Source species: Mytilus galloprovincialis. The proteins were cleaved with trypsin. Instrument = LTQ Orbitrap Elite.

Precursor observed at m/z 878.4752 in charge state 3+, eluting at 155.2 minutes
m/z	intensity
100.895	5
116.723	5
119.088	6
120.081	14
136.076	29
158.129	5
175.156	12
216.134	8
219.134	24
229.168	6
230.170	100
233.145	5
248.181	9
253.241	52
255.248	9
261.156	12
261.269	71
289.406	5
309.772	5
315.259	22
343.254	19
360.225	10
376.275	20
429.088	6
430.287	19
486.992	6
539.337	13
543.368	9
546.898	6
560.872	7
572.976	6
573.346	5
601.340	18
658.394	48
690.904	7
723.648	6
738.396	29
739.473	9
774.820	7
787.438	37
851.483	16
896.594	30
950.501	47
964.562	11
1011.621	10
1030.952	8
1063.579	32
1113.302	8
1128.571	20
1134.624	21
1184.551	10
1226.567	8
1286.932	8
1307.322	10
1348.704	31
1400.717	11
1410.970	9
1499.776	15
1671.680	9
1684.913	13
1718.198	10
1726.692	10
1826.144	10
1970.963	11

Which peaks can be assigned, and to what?
ion	m/z
y(1) +K[+229.1629]	376.275
y(2) +Y	539.337
y(3) +K[+229.1629]	896.594
y(4) +D	1011.621
y(7) +DNC[+57.0215]	1400.717
y(8) +V	1499.776
b(1) +[+229.1629]-I	343.254
b(2) +S	430.287
b(3) +I	543.368
b(4) +D	658.394
b(5) +E	787.438
b(6) +Y	950.501
b(7) +L	1063.579
b(8) +A	1134.624
b(10) +VD	1348.704
a(1)	315.259
Imm-Y	136.076
cleaved tag	230.170

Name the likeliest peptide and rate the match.
[+229.1629]-ISIDEYLAVDNC[+57.0215]DK[+229.1629]YK[+229.1629]
Certainty: 99%
Lower-ranked matches: none found

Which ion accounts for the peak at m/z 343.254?
That peak, m/z 343.254, is b(1): the first residue (I), charge 1+.

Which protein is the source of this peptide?
Uncharacterized protein (MGAL_10B044265, A0A8B6BHE2), residues 22 to 37.

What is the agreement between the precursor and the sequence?
Calculated m/z 878.4748 implies an error of +0.4 ppm.